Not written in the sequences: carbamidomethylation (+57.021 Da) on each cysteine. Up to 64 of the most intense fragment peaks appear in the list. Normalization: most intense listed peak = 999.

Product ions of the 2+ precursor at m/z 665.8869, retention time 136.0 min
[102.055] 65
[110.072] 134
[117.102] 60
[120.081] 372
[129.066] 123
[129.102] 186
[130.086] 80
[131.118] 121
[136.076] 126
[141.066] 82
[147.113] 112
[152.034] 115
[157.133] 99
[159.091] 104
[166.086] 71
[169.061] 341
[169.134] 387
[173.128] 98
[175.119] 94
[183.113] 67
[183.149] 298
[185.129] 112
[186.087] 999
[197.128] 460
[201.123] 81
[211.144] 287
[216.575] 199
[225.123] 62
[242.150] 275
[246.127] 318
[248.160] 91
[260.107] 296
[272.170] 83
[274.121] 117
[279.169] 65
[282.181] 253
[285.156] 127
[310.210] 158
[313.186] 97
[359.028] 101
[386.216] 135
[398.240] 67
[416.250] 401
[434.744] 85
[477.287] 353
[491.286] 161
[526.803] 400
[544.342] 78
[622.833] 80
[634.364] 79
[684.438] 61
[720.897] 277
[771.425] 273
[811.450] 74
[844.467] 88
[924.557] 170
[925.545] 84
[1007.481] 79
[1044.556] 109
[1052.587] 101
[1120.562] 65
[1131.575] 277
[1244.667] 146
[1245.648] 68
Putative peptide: LQAAHLHPIAIF
P(correct): 0.99
Next best: none in contention
Mods: none | Monoisotopic mass: 1329.7557 Da | Mass error: +2.6 ppm | Observed mass: 1329.759 Da | Termini: one end was not made by the enzyme
Identified fragments:
[102.055] 65 [unknown]
[110.072] 134 [imm. H]
[117.102] 60 [unknown]
[120.081] 372 [imm. F]
[129.066] 123 [unknown]
[129.102] 186 [unknown]
[130.086] 80 [unknown]
[131.118] 121 [unknown]
[136.076] 126 [unknown]
[141.066] 82 [unknown]
[147.113] 112 [unknown]
[152.034] 115 [unknown]
[157.133] 99 [unknown]
[159.091] 104 [unknown]
[166.086] 71 [y1]
[169.061] 341 [unknown]
[169.134] 387 [unknown]
[173.128] 98 [unknown]
[175.119] 94 [unknown]
[183.113] 67 [unknown]
[183.149] 298 [unknown]
[185.129] 112 [unknown]
[186.087] 999 [unknown]
[197.128] 460 [unknown]
[201.123] 81 [unknown]
[211.144] 287 [unknown]
[216.575] 199 [unknown]
[225.123] 62 [b2-NH3]
[242.150] 275 [b2]
[246.127] 318 [unknown]
[248.160] 91 [unknown]
[260.107] 296 [unknown]
[272.170] 83 [unknown]
[274.121] 117 [unknown]
[279.169] 65 [y2]
[282.181] 253 [internal-PIA]
[285.156] 127 [unknown]
[310.210] 158 [unknown]
[313.186] 97 [b3]
[359.028] 101 [unknown]
[386.216] 135 [b7²⁺]
[398.240] 67 [unknown]
[416.250] 401 [unknown]
[434.744] 85 [b8²⁺]
[477.287] 353 [unknown]
[491.286] 161 [b9²⁺]
[526.803] 400 [b10²⁺]
[544.342] 78 [unknown]
[622.833] 80 [unknown]
[634.364] 79 [b6]
[684.438] 61 [unknown]
[720.897] 277 [unknown]
[771.425] 273 [b7]
[811.450] 74 [unknown]
[844.467] 88 [unknown]
[924.557] 170 [unknown]
[925.545] 84 [unknown]
[1007.481] 79 [unknown]
[1044.556] 109 [unknown]
[1052.587] 101 [b10]
[1120.562] 65 [unknown]
[1131.575] 277 [unknown]
[1244.667] 146 [unknown]
[1245.648] 68 [unknown]

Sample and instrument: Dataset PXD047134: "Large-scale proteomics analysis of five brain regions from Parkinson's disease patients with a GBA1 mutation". The origin of the sample is Homo sapiens. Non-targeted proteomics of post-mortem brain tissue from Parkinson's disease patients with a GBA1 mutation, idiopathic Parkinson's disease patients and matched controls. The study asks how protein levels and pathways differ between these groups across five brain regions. Experimental condition: material: brain tissue; clinical group: control. The digest was prepared with trypsin. The peptide ions were fragmented by HCD; the mass spectrometer was Q Exactive HF.